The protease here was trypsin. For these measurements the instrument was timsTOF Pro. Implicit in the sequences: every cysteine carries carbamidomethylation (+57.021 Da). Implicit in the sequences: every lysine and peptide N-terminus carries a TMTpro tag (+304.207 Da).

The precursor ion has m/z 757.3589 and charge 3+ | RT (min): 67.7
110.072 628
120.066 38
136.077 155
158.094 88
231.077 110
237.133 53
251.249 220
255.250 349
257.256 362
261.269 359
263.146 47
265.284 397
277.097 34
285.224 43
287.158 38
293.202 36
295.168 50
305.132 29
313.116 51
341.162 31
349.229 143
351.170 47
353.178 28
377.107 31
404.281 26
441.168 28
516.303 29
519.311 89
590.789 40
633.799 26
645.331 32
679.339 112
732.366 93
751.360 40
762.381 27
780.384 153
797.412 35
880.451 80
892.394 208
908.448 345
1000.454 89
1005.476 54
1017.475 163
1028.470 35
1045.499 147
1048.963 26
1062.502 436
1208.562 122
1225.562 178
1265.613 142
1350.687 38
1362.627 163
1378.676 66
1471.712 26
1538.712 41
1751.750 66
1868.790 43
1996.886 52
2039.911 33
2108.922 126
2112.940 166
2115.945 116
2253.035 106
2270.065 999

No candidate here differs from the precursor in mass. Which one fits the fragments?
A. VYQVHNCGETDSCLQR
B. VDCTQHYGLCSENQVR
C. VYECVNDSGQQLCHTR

Best fit: B

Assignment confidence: confident
Annotated peaks: imm. H (110.072), imm. Y (136.077), y1-NH3 (158.094), b1 (404.281), b2 (519.311), y5 (645.331), b3 (679.339), y6 (732.366), precursor-H2O 3+ (751.360), b4-H2O (762.381), b4 (780.384), a5 (880.451), y7 (892.394), b5 (908.448), y8 (1005.476), b6-NH3 (1028.470), b6 (1045.499), y9 (1062.502), b7 (1208.562), y10 (1225.562), b8 (1265.613), a9 (1350.687), y11 (1362.627), b9 (1378.676), b10 (1538.712), y14 (1751.750), b13 (1868.790), b14 (1996.886), precursor (2270.065)